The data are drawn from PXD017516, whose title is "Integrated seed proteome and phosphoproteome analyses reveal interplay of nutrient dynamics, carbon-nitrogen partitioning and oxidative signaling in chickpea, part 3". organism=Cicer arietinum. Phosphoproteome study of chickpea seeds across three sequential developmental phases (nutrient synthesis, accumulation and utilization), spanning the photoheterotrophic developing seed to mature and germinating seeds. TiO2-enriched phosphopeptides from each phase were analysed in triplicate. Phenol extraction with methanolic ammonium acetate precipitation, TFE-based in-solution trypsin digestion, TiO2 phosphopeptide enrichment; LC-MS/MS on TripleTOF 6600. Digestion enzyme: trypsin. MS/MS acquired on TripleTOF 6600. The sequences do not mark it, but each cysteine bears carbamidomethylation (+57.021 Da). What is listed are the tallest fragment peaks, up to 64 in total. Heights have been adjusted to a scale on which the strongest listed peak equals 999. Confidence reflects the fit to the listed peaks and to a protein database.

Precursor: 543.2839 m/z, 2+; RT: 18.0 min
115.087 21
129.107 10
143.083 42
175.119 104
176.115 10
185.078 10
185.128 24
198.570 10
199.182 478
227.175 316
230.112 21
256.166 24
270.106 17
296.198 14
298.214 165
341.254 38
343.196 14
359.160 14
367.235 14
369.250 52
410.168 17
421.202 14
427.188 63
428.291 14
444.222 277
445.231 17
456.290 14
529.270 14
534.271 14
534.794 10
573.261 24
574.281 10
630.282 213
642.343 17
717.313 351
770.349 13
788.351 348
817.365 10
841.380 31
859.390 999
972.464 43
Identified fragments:
175.12	y1
444.22	y4
573.26	y5
630.28	y6
717.31	y7
359.16	y7 2+
788.35	y8
859.39	y9
972.46	y10
227.18	b2
298.21	b3
369.25	b4
456.29	b5
642.34	b7
427.19	y4-NH3
770.35	y8-H2O
841.38	y9-H2O
199.18	a2
341.25	a4
534.27	precursor-H2O 2+
115.09	int. AA-CO
143.08	int. AA
185.13	int. IA
230.11	int. AAS
256.17	int. IAA
270.11	int. PGD
343.20	int. IAAS
Likeliest peptide: LIAASGEPGDR
Certainty: secure
Could also be: n/a
Mass error: +1.8 ppm
Share of listed intensity explained: 95%
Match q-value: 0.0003
Observed mass: 1084.553 Da
Stretches of unproven order: P8-D10